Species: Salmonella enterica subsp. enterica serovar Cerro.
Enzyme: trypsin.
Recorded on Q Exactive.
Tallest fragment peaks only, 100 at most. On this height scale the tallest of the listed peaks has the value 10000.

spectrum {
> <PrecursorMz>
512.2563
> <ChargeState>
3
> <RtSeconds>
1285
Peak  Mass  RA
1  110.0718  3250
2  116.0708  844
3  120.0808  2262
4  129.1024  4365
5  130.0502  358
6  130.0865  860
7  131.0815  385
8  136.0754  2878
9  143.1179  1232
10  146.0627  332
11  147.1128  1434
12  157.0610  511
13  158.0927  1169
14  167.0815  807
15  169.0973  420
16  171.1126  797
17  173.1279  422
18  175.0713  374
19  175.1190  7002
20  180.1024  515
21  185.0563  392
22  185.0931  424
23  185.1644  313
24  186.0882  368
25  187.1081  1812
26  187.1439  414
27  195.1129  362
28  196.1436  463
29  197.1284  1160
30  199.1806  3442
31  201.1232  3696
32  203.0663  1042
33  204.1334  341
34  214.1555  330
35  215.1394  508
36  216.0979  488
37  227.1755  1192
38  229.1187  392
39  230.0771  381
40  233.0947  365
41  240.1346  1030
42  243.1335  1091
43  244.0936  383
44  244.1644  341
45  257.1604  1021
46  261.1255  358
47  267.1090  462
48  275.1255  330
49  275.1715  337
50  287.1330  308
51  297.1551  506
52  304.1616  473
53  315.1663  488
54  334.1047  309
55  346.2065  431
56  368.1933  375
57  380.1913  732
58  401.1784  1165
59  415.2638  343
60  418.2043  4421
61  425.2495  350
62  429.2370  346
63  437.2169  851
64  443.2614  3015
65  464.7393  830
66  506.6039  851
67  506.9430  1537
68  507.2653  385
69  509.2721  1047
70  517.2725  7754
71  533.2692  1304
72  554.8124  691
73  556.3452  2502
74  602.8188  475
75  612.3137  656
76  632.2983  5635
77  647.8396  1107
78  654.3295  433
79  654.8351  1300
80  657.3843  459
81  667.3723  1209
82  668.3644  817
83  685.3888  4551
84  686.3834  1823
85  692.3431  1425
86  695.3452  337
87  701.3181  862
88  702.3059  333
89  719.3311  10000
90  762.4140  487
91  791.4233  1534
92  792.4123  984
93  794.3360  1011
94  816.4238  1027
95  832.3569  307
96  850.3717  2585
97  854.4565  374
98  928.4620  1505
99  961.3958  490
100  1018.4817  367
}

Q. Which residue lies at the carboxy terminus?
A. R = arginine.

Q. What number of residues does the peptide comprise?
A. A total of 13 residues.

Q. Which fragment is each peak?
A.
719.3311 y6
517.2725 y4
175.1190 y1
632.2983 y5
685.3888 b6
418.2043 y3
443.2614 b4
850.3717 y7
556.3452 b5
120.0808 b2-H2O^2
187.1081 internal-SV
667.3723 b6-H2O
158.0927 y1-NH3
401.1784 y3-NH3
243.1335 internal-LE
203.0663 internal-SD
240.1346 b2-NH3
816.4238 b7
257.1604 b2
701.3181 y6-H2O
668.3644 b6-NH3
215.1394 internal-LE-CO
297.1551 internal-QSV-H2O
961.3958 y8-H2O
315.1663 internal-QSV
216.0979 internal-QS
304.1616 y2
169.0973 internal-SV-H2O
185.0563 internal-SD-H2O
244.0936 internal-NE
175.0713 internal-SD-CO
1018.4817 b9
425.2495 b4-H2O
429.2370 internal-SVLE
415.2638 a4
702.3059 y6-NH3
334.1047 internal-MSD
287.1330 y2-NH3
832.3569 y7-H2O

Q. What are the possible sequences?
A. KQSVLEMSDVNER, secure

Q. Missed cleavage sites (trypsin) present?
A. 1, on the C-terminal side of K1.

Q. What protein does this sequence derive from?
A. Lon protease (lon, A0A2T9Q8D3), residues 180 to 192 (other genes whose proteins hold it: 1).

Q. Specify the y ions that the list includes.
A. y1, y2, y3, y4, y5, y6 and y7.

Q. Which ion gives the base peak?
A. mz=719.3311; ion=y6; description=the last 6 residues (SDVNER), charge 1+